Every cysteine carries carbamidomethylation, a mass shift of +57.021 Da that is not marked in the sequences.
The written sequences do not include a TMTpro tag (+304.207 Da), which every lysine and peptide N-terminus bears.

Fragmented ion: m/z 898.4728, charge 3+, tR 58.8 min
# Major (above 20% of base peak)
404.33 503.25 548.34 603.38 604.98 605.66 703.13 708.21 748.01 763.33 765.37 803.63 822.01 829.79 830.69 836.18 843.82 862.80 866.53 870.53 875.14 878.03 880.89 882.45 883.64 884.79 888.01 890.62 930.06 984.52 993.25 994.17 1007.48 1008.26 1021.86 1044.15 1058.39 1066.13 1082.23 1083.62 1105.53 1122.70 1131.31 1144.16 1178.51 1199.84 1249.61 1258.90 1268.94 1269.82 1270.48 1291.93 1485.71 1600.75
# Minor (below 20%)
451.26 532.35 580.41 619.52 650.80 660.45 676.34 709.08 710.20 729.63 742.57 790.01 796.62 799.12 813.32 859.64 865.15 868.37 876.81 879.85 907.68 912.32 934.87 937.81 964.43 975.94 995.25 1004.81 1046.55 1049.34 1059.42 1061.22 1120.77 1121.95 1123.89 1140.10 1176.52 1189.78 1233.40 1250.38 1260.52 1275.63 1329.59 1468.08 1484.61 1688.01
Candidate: QVAGPLHSN[Deamidated]GVEYEAQGAEK 0.80
Neutral mass: 2692.397 Da
Annotated peaks: [(605.66, "b9^2"), (708.21, "y4"), (748.01, "b12^2"), (1007.48, "b7"), (870.53, "b6"), (829.79, "b13^2"), (993.25, "b16^2"), (1131.31, "y19^2"), (1021.86, "b17^2"), (603.38, "b3"), (843.82, "y13^2"), (984.52, "b16-18^2"), (660.45, "b4"), (709.08, "y4 iso1"), (1484.61, "y11"), (1121.95, "b19^2 or y19-18^2"), (580.41, "y2"), (912.32, "y14^2"), (532.35, "b2"), (451.26, "y1")]

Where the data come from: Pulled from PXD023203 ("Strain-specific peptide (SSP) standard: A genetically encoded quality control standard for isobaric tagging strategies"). Sampled organism(s): Mus musculus. The sample: material: liver; mixed channels: liver from 8 mouse strains (129S1/SvImJ, A/J, C57BL/6J, CAST/EiJ, NOD/ShiLtJ, NZO/HlLtJ, PWK/PhJ, WSB/EiJ). Digestion: trypsin. How were the spectra acquired? On Orbitrap Eclipse, using CID. Low-resolution MS/MS; allow 0.5 m/z on fragment masses.